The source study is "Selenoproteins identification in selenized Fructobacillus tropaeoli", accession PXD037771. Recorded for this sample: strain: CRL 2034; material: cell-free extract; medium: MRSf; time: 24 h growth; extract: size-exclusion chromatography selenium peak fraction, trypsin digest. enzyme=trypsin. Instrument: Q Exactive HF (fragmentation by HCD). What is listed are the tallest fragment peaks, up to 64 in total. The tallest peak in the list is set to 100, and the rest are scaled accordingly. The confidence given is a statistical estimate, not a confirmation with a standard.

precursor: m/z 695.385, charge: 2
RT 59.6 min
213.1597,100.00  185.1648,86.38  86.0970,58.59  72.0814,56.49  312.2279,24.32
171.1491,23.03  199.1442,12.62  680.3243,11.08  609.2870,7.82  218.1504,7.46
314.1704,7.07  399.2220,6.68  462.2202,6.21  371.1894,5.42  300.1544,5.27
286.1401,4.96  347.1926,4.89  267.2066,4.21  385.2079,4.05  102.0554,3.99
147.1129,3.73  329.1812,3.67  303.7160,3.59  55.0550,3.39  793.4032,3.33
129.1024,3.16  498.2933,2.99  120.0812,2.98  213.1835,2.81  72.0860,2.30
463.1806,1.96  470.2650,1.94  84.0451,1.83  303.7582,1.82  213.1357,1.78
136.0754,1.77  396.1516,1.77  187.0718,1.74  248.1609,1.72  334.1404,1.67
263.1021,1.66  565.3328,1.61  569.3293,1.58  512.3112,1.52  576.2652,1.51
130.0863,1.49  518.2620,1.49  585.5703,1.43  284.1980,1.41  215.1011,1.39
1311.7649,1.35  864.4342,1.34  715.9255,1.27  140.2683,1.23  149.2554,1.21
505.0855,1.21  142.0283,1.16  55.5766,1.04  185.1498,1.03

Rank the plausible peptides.
LVVVDALAFDEAK
Posterior probability: 99%

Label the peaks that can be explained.
y1 = 147.11 | y2 = 218.15 | y3 = 347.19 | y4 = 462.22 | y5 = 609.29 | y6 = 680.32 | y7 = 793.40 | b2 = 213.16 | b3 = 312.23 | y1-H2O = 129.10 | y1-NH3 = 130.09 | y3-H2O = 329.18 | a2 = 185.16 | int(VV-CO) = 171.15 | int(DA) = 187.07 | int(VV) = 199.14 | int(VD) = 215.10 | int(FD) = 263.10 | int(VDA) = 286.14 | int(DAL) = 300.15 | int(VVD) = 314.17 | int(AFD) = 334.14 | int(DALA) = 371.19 | int(VVDA) = 385.21 | int(VDAL) = 399.22 | int(AFDE) = 463.18 | V immonium = 72.08 | E-H2O immonium = 84.05 | L/I immonium = 86.10 | E immonium = 102.06 | F immonium = 120.08

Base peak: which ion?
m/z 213.1597 is identified as b2, representing the first 2 residues (LV), charge 1+.

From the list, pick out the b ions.
b2 and b3.

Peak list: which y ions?
y1, y2, y3, y4, y5, y6 and y7.